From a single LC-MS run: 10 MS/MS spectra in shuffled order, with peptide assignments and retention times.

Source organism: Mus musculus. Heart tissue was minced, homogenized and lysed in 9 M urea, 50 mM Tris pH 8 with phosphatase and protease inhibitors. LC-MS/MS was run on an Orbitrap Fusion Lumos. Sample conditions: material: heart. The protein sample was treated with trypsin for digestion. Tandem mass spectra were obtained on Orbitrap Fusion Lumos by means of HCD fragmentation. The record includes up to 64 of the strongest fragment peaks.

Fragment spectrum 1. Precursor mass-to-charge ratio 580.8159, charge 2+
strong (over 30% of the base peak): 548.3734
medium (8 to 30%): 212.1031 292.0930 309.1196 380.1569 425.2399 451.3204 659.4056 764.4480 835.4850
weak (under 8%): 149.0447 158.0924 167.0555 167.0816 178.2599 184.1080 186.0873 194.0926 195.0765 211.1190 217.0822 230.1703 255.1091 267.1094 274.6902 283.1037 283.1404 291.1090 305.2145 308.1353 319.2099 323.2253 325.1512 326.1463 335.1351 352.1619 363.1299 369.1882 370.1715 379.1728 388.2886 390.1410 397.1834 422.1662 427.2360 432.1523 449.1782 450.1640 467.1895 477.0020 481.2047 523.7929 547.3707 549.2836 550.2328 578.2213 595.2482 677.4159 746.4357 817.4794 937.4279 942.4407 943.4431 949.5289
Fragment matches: 451.3204 y1 +K(+304.21), 548.3734 y2 +P, 677.4159 y3 +E, 764.4480 y4 +S, 835.4850 y5 +A, 949.5289 y6 +N, 523.7929 y7++ +P, 212.1031 b2 +NP, 326.1463 b3 +N, 397.1834 b4 +A, 659.4056 y3-H2O, 746.4357 y4-H2O, 817.4794 y5-H2O, 194.0926 b2-H2O, 195.0765 b2-NH3, 308.1353 b3-H2O, 309.1196 b3-NH3, 379.1728 b4-H2O, 380.1569 b4-NH3, 467.1895 b5-NH3, 595.2482 b6-H2O, 184.1080 a2, 369.1882 a4, 158.0924 internal-NA-CO, 186.0873 internal-NA, 217.0822 internal-SE, 283.1404 internal-PNA, 370.1715 internal-PNAS, 305.2145 tag ion
Call: NPNASEPK(+304.21) [99%]
Eluted at 10.8 min

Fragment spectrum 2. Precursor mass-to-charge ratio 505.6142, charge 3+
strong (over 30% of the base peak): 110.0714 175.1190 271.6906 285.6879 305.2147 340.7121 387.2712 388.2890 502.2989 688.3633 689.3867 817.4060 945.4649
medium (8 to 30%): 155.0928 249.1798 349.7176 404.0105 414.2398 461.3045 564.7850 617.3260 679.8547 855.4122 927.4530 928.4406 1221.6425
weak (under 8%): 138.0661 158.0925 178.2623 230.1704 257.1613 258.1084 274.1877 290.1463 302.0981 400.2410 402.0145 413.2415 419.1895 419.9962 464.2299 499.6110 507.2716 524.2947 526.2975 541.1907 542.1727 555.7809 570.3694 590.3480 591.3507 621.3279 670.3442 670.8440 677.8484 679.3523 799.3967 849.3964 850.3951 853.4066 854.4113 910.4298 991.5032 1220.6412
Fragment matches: 175.1190 y1 +R, 274.1877 y2 +V, 387.2712 y3 +I, 502.2989 y4 +D, 617.3260 y5 +D, 688.3633 y6 +A, 817.4060 y7 +E, 945.4649 y8 +Q, 689.3867 y9++ +K(+304.21), 570.3694 b2 +HK(+304.21), 285.6879 b2++, 349.7176 b3++ +Q, 414.2398 b4++ +E, 507.2716 b6++ +AD, 564.7850 b7++ +D, 621.3279 b8++ +I, 158.0925 y1-NH3, 257.1613 y2-NH3, 799.3967 y7-H2O, 927.4530 y8-H2O, 928.4406 y8-NH3, 464.2299 y8-H2O++, 340.7121 b3-H2O++, 555.7809 b7-H2O++, 499.6110 prec-H2O+++, 258.1084 internal-QE, 302.0981 internal-ADD, 110.0714 Imm-H, 305.2147 tag ion
Call: HK(+304.21)QEADDIVR [99%]
Eluted at 12.1 min

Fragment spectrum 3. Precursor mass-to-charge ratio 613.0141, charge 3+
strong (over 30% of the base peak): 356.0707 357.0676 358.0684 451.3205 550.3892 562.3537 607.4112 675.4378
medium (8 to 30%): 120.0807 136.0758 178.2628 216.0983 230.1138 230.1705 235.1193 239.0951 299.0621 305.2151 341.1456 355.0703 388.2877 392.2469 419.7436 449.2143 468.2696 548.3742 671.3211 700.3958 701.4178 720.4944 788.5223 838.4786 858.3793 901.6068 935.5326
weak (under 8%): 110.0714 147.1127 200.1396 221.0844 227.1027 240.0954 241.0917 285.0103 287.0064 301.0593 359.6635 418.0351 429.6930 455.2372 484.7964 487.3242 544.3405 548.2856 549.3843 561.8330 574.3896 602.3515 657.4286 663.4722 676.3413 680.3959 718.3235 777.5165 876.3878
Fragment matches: 451.3205 y1 +K(+304.21), 550.3892 y2 +V, 663.4722 y3 +I, 777.5165 y4 +N, 216.0983 b2 +SQ, 718.3235 b7, 876.3878 b9 +AS, 858.3793 b9-H2O, 230.1138 internal-AAS, 305.2151 tag ion
Call: SQNVM(+15.99)AAASIANIVK(+304.21) [99%]
Eluted at 60.5 min

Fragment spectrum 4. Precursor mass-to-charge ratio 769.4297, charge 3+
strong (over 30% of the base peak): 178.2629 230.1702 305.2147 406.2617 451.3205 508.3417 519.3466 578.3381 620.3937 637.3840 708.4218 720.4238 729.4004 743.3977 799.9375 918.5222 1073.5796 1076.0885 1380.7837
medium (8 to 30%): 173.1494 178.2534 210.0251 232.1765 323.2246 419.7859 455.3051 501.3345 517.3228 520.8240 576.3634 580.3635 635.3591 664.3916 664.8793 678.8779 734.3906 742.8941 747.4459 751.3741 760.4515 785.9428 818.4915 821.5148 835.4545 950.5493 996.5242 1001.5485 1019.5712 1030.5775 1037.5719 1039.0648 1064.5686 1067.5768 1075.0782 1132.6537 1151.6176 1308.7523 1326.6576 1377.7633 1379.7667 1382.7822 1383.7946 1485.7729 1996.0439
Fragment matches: 451.3205 y1 +K(+304.21), 580.3635 y2 +E, 637.3840 y3 +G, 708.4218 y4 +A, 950.5493 y6 +EI, 1037.5719 y7 +S, 1151.6176 y8 +N, 419.7859 b2++ +(+304.21)-K(+304.21)T, 455.3051 b3++ +A, 520.8240 b4++ +M, 578.3381 b5++ +D, 635.3591 b6++ +N, 678.8779 b7++ +S, 1485.7729 b8 +E, 743.3977 b8++, 799.9375 b9++ +I, 835.4545 b10++ +A, 1019.5712 y7-H2O, 734.3906 b8-H2O++, 305.2147 tag ion
Call: (+304.21)-K(+304.21)TAMDNSEIAGEK(+304.21) [99%]
Eluted at 37.2 min

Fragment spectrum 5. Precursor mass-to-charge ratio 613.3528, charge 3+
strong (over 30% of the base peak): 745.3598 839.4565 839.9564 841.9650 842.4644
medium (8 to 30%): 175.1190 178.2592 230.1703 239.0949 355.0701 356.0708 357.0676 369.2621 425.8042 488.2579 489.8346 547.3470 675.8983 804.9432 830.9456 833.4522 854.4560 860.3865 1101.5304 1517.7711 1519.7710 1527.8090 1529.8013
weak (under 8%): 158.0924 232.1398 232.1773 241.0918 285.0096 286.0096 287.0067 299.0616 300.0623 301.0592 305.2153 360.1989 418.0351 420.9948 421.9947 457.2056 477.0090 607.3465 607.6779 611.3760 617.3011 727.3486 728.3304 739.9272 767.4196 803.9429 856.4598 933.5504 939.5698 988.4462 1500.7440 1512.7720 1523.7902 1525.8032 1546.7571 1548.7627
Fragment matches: 175.1190 y1 +R, 232.1398 y2 +G, 360.1989 y3 +Q, 488.2579 y4 +Q, 617.3011 y5 +E, 745.3598 y6 +Q, 860.3865 y7 +N(+0.98), 988.4462 y8 +Q, 1101.5304 y9 +I, 369.2621 b1++ +(+304.21)-K(+304.21), 425.8042 b2++ +I, 489.8346 b3++ +Q, 547.3470 b4++ +N(+0.98), 611.3760 b5++ +Q, 675.8983 b6++ +E, 739.9272 b7++ +Q, 158.0924 y1-NH3, 727.3486 y6-H2O, 728.3304 y6-NH3, 607.3465 prec-H2O+++, 607.6779 prec-NH3+++, 305.2153 tag ion
Call: (+304.21)-K(+304.21)IQN(+0.98)QEQQGR [99%]
Eluted at 15.9 min

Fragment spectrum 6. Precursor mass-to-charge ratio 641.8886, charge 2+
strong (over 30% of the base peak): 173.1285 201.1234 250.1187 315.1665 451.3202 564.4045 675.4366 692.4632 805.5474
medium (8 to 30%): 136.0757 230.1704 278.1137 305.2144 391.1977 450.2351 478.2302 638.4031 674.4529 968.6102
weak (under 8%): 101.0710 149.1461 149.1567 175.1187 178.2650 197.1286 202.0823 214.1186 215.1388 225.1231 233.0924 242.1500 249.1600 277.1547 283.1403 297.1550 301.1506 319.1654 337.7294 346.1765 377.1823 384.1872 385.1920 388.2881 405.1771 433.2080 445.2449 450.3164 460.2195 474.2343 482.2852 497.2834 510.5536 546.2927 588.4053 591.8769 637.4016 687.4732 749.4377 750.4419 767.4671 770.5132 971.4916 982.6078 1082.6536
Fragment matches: 451.3202 y1 +K(+304.21), 564.4045 y2 +L, 692.4632 y3 +Q, 805.5474 y4 +I, 968.6102 y5 +Y, 1082.6536 y6 +N, 201.1234 b2 +TV, 315.1665 b3 +N, 478.2302 b4 +Y, 674.4529 y3-H2O, 675.4366 y3-NH3, 297.1550 b3-H2O, 460.2195 b4-H2O, 173.1285 a2, 450.2351 a4, 214.1186 internal-VN, 242.1500 internal-IQ, 249.1600 internal-YI-CO, 250.1187 internal-NY-CO, 277.1547 internal-YI, 278.1137 internal-NY, 377.1823 internal-VNY, 391.1977 internal-NYI, 101.0710 Imm-Q, 136.0757 Imm-Y, 305.2144 tag ion
Call: TVNYIQLK(+304.21) [99%]
Eluted at 49.8 min

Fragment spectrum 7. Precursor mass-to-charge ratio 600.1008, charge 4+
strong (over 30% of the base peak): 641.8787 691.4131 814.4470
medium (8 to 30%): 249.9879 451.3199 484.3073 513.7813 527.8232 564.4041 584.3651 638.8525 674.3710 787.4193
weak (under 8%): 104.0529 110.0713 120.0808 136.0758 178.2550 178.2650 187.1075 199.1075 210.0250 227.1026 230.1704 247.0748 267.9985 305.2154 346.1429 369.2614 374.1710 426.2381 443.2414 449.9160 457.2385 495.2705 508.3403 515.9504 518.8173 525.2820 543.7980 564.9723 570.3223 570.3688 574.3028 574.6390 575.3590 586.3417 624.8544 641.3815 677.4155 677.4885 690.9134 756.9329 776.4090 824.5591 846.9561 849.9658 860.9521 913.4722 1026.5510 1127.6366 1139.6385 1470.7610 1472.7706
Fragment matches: 451.3199 y1 +K(+304.21), 564.4041 y2 +I, 677.4885 y3 +I, 824.5591 y4 +F, 776.4090 b4, 913.4722 b5 +H, 457.2385 b5++, 1026.5510 b6 +L, 513.7813 b6++, 1139.6385 b7 +L, 570.3223 b7++, 638.8525 b8++ +H, 426.2381 b8+++, 674.3710 b9++ +A, 449.9160 b9+++, 787.4193 b11++ +PE, 525.2820 b11+++, 860.9521 b12++ +F, 574.3028 b12+++, 677.4155 y9-H2O++, 374.1710 internal-PEF, 110.0713 Imm-H, 120.0808 Imm-F, 305.2154 tag ion, 574.6390 b12+++ isotope
Call: (+304.21)-LNEDHLLHAPEFIIK(+304.21) [99%]
Eluted at 74.2 min

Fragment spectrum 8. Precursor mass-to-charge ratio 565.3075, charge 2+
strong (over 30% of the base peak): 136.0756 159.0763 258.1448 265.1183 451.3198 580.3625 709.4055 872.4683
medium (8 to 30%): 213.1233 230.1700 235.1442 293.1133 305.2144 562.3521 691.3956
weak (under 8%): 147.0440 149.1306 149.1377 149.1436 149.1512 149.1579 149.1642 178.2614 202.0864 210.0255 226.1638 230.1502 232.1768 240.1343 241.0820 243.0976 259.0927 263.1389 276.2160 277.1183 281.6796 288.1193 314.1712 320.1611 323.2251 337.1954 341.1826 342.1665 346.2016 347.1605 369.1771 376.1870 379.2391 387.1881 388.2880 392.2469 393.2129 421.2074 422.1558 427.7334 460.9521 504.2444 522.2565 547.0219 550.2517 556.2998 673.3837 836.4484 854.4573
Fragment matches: 451.3198 y1 +K(+304.21), 580.3625 y2 +E, 709.4055 y3 +E, 872.4683 y4 +Y, 159.0763 b2 +TG, 258.1448 b3 +V, 421.2074 b4 +Y, 550.2517 b5 +E, 562.3521 y2-H2O, 691.3956 y3-H2O, 854.4573 y4-H2O, 427.7334 y4-H2O++, 240.1343 b3-H2O, 230.1502 a3, 393.2129 a4, 522.2565 a5, 556.2998 prec-H2O++, 235.1442 internal-VY-CO, 241.0820 internal-EE-H2O, 259.0927 internal-EE, 263.1389 internal-VY, 265.1183 internal-YE-CO, 293.1133 internal-YE, 320.1611 internal-GVY, 422.1558 internal-YEE, 136.0756 Imm-Y, 305.2144 tag ion
Call: TGVYEEK(+304.21) [95%]
Eluted at 17.7 min

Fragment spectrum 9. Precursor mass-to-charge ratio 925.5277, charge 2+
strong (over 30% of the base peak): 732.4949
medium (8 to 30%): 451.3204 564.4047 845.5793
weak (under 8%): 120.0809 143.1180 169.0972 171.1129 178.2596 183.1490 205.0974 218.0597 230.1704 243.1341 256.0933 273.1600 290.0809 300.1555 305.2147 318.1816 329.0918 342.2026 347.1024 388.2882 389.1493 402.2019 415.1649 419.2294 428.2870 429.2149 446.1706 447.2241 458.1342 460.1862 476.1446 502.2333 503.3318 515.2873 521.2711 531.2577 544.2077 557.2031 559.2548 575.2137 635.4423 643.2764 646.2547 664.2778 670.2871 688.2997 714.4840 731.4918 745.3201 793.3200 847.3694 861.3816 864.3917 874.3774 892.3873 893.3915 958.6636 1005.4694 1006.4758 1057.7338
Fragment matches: 451.3204 y1 +K(+304.21), 564.4047 y2 +L, 635.4423 y3 +A, 732.4949 y4 +P, 845.5793 y5 +I, 958.6636 y6 +L, 1057.7338 y7 +V, 205.0974 b2 +FG, 318.1816 b3 +L, 447.2241 b4 +E, 664.2778 b6 +GC(+57.02), 793.3200 b7 +E, 892.3873 b8 +V, 1005.4694 b9 +L, 714.4840 y4-H2O, 429.2149 b4-H2O, 874.3774 b8-H2O, 419.2294 a4, 864.3917 a8, 143.1180 internal-GL-CO, 169.0972 internal-PA, 171.1129 internal-GL, 218.0597 internal-GC(+57.02), 243.1341 internal-LE, 290.0809 internal-C(+57.02)E, 300.1555 internal-GLE, 329.0918 internal-EGC(+57.02)-H2O, 342.2026 internal-EVL, 347.1024 internal-EGC(+57.02), 389.1493 internal-C(+57.02)EV, 446.1706 internal-GC(+57.02)EV, 460.1862 internal-LEGC(+57.02), 476.1446 internal-EGC(+57.02)E, 502.2333 internal-C(+57.02)EVL, 120.0809 Imm-F, 305.2147 tag ion, 893.3915 b8 isotope
Call: FGLEGC(+57.02)EVLIPALK(+304.21) [99%]
Eluted at 93.0 min

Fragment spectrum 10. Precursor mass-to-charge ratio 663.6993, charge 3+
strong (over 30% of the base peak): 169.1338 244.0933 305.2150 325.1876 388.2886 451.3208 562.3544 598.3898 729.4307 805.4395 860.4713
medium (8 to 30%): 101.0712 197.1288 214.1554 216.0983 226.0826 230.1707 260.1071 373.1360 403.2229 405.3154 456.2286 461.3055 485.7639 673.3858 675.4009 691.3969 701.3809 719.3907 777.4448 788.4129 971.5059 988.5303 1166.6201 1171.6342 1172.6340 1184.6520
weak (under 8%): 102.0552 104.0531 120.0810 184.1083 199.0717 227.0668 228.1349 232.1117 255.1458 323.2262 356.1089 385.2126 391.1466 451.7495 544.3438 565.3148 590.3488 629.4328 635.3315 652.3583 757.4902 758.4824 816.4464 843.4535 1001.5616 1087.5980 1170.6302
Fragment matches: 451.3208 y1 +K(+304.21), 598.3898 y2 +F, 729.4307 y3 +M, 860.4713 y4 +M, 988.5303 y5 +Q, 1087.5980 y6 +V, 1184.6520 y7 +P, 244.0933 b2 +NE, 373.1360 b3 +E, 805.4395 b4 +K(+304.21), 403.2229 b4++, 451.7495 b5++ +P, 1001.5616 b6 +V, 565.3148 b7++ +Q, 971.5059 y5-NH3, 226.0826 b2-H2O, 227.0668 b2-NH3, 356.1089 b3-NH3, 788.4129 b4-NH3, 216.0983 a2, 777.4448 a4, 169.1338 internal-PV-CO, 197.1288 internal-PV, 228.1349 internal-VQ, 232.1117 internal-QM-CO, 260.1071 internal-QM, 325.1876 internal-PVQ, 391.1466 internal-QMM, 456.2286 internal-PVQM, 544.3438 internal-EK(+304.21)-H2O, 562.3544 internal-EK(+304.21), 629.4328 internal-K(+304.21)PV, 673.3858 internal-EEK(+304.21)-H2O, 691.3969 internal-EEK(+304.21), 757.4902 internal-K(+304.21)PVQ, 101.0712 Imm-Q, 102.0552 Imm-E, 104.0531 Imm-M, 120.0810 Imm-F, 305.2150 tag ion
Call: NEEK(+304.21)PVQMMFK(+304.21) [99%]
Eluted at 57.2 min